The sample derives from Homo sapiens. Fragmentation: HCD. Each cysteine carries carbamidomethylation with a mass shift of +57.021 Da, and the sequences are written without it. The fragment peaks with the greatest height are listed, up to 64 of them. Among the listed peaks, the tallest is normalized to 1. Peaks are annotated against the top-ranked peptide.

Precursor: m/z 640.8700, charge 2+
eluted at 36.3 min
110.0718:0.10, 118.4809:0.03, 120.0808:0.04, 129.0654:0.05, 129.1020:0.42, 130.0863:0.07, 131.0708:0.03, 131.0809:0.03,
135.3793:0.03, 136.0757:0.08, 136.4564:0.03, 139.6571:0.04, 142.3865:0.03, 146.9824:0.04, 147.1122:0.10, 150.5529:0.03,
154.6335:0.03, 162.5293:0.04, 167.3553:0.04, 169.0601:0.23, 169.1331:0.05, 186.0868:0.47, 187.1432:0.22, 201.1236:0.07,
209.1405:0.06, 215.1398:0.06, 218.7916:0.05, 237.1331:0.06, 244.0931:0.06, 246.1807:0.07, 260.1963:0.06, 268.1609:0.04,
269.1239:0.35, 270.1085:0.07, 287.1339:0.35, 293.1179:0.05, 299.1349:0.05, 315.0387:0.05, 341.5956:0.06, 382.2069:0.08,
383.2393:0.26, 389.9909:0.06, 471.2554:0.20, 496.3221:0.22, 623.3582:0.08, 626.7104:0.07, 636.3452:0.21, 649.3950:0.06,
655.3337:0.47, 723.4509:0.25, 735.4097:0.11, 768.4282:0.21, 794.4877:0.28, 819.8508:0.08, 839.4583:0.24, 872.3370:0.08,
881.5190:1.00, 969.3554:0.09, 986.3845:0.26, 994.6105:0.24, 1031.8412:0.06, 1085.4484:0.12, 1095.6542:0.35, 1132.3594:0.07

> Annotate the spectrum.
110.0718 (imm. H), 129.1020 (y1-H2O+), 130.0863 (y1-NH3+), 147.1122 (y1+), 169.0601 (b2-NH3+), 186.0868 (b2+), 187.1432 (TL-CO internal), 201.1236 (LS internal), 209.1405 (HV-CO internal), 215.1398 (TL internal), 237.1331 (HV internal), 246.1807 (y2+), 269.1239 (b3-H2O+), 270.1085 (b3-NH3+), 287.1339 (b3+), 382.2069 (b4-H2O+), 383.2393 (y3+), 496.3221 (y4+), 723.4509 (y6+), 794.4877 (y7+), 881.5190 (y8+), 994.6105 (y9+), 1095.6542 (y10+)

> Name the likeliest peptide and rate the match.
1. GQTLSAVQLHVK, 99%

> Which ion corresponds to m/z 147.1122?
m/z 147.1122 is assigned as y1+, that is, the last residue (K), charge 1+.

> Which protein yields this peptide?
Obscurin-like protein 1 (OBSL1, O75147), residues 326 to 337.